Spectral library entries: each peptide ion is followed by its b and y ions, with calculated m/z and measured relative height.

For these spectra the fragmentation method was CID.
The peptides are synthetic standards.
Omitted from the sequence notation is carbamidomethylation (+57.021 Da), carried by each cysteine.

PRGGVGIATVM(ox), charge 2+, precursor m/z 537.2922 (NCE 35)
166.053;42 y1
254.161;9 b2
262.651;2 b6 2+
265.122;33 y2
319.193;3 b7 2+
354.711;6 b8 2+
366.169;19 y3
368.204;3 b4
405.235;22 b9 2+
437.206;32 y4
454.769;16 b10 2+
467.272;17 b5
524.294;7 b6
550.291;1 y5
607.312;8 y6
637.378;88 b7
706.380;2 y7
708.415;69 b8
809.463;35 b9
820.423;4 y9
908.531;100 b10

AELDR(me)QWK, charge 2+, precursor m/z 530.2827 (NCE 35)
201.087;18 b2
314.171;3 b3
316.187;15 y4 2+
333.192;10 y2
373.701;4 y5 2+
429.198;16 b4
430.243;100 y6 2+
457.230;8 b7 2+
461.251;4 y3
494.764;17 y7 2+
599.315;11 b5
631.367;54 y4
727.373;22 b6
746.394;19 y5
859.478;22 y6
913.453;50 b7
988.521;1 y7

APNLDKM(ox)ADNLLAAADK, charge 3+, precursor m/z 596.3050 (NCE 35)
262.140;3 y2
283.140;3 b3
294.671;2 y6 2+
333.177;6 y3
351.213;2 y7 2+
396.224;8 b4
404.214;19 y4
408.235;2 y8 2+
429.213;3 b8 2+
465.748;1 y9 2+
475.251;75 y5
486.726;28 b9 2+
511.251;11 b5
543.748;22 b10 2+
574.784;42 y11 2+
588.335;100 y6
600.290;4 b11 2+
639.346;17 b6
656.832;24 b12 2+
692.350;10 b13 2+
696.345;41 y13 2+
701.419;22 y7
727.869;6 b14 2+
752.887;25 y14 2+
763.388;4 b15 2+
786.381;4 b7
809.909;77 y15 2+
815.462;25 y8
820.901;6 b16 2+
857.419;4 b8
858.435;8 y16 2+
930.489;5 y9
972.445;6 b9
1001.526;2 y10
1086.488;2 b10
1199.573;2 b11

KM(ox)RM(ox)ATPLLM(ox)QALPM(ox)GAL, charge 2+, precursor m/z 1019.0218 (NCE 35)
504.249;27 y5
617.333;5 y6
751.359;2 b6
767.401;2 b13 2+
889.445;10 b15 2+
953.474;12 b17 2+
954.974;100 y17 2+
961.496;5 b8
963.464;2 y9
1074.580;5 b9
1221.615;2 b10
1286.685;8 y12
1420.711;5 b12
1533.795;27 b13

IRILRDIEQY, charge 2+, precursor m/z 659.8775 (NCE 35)
270.192;12 b2
310.140;6 y2
326.734;10 b5 2+
383.277;6 b3
384.248;100 b6 2+
412.201;2 y6 2+
439.182;4 y3
440.790;10 b7 2+
468.743;4 y7 2+
496.361;18 b4
505.311;78 b8 2+
525.285;4 y8 2+
552.266;8 y4
569.341;94 b9 2+
603.336;10 y9 2+
652.462;12 b5
767.489;20 b6
823.394;18 y6
880.573;4 b7
936.479;8 y7
1009.615;6 b8
1049.563;20 y8

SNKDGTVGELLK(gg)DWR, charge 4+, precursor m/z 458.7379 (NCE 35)
175.119;5 y1
202.082;5 b2
223.106;1 b4 2+
240.126;1 y4 3+
251.616;7 b5 2+
302.140;9 b6 2+
315.515;3 y6 3+
330.177;3 b3
351.674;14 b7 2+
358.529;5 y7 3+
359.685;39 y4 2+
361.198;41 y2
377.537;14 y8 3+
380.185;3 b8 2+
410.559;29 y9 3+
416.227;15 y5 2+
444.707;16 b9 2+
445.204;16 b4
452.909;4 b12 3+
472.769;18 y6 2+
476.225;26 y3
491.251;7 b13 3+
501.249;11 b10 2+
502.226;4 b5
537.291;12 y7 2+
544.290;36 y13 3+
553.278;4 b14 3+
557.791;18 b11 2+
565.801;100 y8 2+
582.304;7 y14 3+
603.273;16 b6
615.336;35 y9 2+
665.859;1 y10 2+
678.859;1 b12 2+
702.342;5 b7
718.363;11 y4
831.447;3 y5
888.406;1 b9